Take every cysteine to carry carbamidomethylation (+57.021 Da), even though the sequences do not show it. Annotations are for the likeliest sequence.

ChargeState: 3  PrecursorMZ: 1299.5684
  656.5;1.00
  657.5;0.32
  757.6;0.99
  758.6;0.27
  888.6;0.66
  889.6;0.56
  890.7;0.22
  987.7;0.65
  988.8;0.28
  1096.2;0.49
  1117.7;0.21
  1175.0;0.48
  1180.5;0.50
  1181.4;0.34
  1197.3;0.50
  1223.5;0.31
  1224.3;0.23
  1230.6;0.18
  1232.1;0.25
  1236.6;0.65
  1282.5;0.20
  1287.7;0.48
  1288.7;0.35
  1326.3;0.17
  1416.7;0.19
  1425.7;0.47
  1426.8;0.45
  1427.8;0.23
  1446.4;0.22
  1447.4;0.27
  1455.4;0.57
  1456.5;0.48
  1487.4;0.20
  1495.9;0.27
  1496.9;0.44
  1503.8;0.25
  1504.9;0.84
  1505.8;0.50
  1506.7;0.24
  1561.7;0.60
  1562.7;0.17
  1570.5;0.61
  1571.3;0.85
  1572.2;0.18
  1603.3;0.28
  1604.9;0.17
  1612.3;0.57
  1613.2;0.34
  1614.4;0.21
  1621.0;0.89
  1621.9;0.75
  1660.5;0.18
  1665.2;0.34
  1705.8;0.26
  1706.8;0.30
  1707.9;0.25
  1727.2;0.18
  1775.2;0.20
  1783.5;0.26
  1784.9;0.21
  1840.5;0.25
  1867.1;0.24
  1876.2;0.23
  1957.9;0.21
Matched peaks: 656.5 = y6, 757.6 = y7 +T, 888.6 = y8 +M, 987.7 = y9 +V, 1230.6 = y11 +NE, 1287.7 = y12 +G, 1416.7 = y13 +E, 1503.8 = y14 +S, 1705.8 = y16 +SD, 1665.2 = y30²⁺, 1957.9 = b17, 1197.3 = b21²⁺, 1455.4 = b26²⁺, 1621.0 = b29²⁺ +VMT, 1727.2 = b31²⁺ +PD, 1840.5 = b33²⁺ +IL, 1876.2 = b34²⁺ +A, 1232.1 = b22-H2O²⁺, 1561.7 = b28-H2O²⁺, 1612.3 = b29-H2O²⁺, 1867.1 = b34-H2O²⁺, 657.5 = y6+i, 758.6 = y7+i, 988.8 = y9+i, 1288.7 = y12+i, 1706.8 = y16+i
Possible sequences:
1. IDEPNTPYHN(+0.98)MIGDDEDAYSDSEGNEVMTPDILAK 35%
2. IDEPN(+0.98)TPYHNMIGDDEDAYSDSEGNEVMTPDILAK 5%

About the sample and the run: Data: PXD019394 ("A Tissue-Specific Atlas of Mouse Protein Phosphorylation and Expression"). The sample was prepared from Mus musculus. Conditions of this sample: run type: fraction series; material: brain; extract: whole proteome, in-gel tryptic digest; fraction: 10. The digest was prepared with trypsin. Tandem mass spectra were obtained on LTQ Orbitrap by means of CID fragmentation. Fragment masses are of low resolution, good to about 0.5 m/z.